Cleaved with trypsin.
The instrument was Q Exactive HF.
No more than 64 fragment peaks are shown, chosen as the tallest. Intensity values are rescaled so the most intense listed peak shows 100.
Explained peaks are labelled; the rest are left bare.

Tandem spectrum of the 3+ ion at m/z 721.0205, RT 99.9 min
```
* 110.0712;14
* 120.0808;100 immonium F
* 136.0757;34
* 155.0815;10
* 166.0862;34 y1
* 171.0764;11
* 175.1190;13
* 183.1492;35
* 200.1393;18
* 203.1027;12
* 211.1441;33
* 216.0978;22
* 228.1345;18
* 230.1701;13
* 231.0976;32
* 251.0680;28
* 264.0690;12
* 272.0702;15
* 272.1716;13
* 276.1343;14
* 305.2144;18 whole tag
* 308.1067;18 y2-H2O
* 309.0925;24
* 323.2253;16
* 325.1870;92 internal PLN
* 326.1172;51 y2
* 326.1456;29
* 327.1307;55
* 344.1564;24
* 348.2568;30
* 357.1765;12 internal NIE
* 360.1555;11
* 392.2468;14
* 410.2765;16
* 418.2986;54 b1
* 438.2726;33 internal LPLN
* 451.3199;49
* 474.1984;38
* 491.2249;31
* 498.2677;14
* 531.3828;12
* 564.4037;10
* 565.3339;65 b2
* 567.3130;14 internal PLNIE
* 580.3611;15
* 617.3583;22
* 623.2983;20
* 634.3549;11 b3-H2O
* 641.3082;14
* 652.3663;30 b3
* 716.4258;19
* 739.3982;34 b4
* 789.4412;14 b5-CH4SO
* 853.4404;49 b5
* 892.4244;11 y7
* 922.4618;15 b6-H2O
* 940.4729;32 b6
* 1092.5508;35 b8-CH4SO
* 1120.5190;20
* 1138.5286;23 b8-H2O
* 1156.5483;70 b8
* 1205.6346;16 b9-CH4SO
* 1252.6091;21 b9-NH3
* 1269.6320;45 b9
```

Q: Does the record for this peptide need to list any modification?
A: Yes. Modification entry: a TMTpro tag on the N-terminus, oxidation on M2 and carbamidomethylation on C15.

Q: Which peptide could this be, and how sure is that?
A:
1) [TMTpro]-LM[Oxidation]SSNSTDLPLNIEC[Carbamidomethyl]F	99%